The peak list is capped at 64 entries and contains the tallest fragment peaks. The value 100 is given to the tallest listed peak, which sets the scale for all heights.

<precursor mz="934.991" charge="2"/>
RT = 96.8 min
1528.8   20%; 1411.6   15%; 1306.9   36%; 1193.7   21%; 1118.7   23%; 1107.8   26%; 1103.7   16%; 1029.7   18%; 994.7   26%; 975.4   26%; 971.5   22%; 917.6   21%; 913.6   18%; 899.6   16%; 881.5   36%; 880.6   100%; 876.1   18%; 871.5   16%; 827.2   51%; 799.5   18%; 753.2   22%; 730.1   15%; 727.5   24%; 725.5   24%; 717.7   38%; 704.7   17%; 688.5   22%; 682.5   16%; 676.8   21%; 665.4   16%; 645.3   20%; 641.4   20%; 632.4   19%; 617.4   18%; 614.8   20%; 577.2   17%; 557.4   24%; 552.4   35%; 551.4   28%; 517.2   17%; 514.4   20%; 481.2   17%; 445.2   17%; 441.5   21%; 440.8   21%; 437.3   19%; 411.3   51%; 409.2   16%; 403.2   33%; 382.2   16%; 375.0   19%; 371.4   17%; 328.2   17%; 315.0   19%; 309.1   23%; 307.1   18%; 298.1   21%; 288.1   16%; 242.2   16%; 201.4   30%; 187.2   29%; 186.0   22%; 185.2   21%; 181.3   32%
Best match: LAGTGYLSILPVDQGVEH 50%
Measured neutral mass: 1867.967 Da
Fragment ions:
441.5	y4
880.6	y8
1193.7	y11
1306.9	y12
185.2	b2
242.2	b3
676.8	b7
551.4	y5-H2O
552.4	y5-NH3
881.5	y8 13C

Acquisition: Digestion enzyme: trypsin. MS/MS fragmentation: HCD. The fragment scans are low resolution (about ±0.5 m/z).